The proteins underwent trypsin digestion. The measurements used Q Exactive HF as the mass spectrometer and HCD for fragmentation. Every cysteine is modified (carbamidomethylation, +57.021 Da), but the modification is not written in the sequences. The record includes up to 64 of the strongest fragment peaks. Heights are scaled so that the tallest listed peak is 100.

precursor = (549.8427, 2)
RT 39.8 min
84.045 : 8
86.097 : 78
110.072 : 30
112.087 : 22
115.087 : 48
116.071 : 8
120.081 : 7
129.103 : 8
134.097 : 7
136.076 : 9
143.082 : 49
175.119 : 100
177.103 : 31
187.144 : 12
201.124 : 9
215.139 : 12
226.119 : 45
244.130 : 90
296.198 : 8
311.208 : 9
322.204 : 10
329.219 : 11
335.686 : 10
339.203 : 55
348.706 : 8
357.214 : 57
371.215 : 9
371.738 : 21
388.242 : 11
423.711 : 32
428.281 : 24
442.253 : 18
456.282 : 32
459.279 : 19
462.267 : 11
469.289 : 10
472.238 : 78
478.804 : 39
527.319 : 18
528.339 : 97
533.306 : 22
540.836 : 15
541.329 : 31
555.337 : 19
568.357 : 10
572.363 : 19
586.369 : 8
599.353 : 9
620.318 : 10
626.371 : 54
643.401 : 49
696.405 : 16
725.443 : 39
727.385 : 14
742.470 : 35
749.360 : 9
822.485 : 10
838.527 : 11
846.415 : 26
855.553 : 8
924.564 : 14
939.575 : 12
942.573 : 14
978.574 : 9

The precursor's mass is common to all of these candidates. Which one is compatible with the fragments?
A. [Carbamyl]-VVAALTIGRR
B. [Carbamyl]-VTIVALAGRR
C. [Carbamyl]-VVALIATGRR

Select B ([Carbamyl]-VTIVALAGRR). Number of matched b and y ions: 5 for A, 17 for B and 5 for C.

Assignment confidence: fairly high, 90%
Assignments:
175.119,y1
244.130,b2
86.097,imm(L/I)
357.214,b3
339.203,b3-H2O
626.371,y6-NH3
643.401,y6
143.082,b1
115.087,a1
226.119,b2-H2O
478.804,y9^2+
725.443,y7-NH3
742.470,y7
456.282,b4
541.329,p-NH3^2+
428.281,y8^2+
112.087,imm(R-NH3)
371.738,y7^2+
459.279,y4
555.337,y5-NH3
572.363,y5
442.253,y4-NH3
527.319,b5
540.836,p-H2O^2+
924.564,b9
939.575,y9-NH3
187.144,int(TI-CO)
215.139,int(TI)
329.219,a3
838.527,y8-NH3
388.242,y3
322.204,y6^2+
371.215,y3-NH3
855.553,y8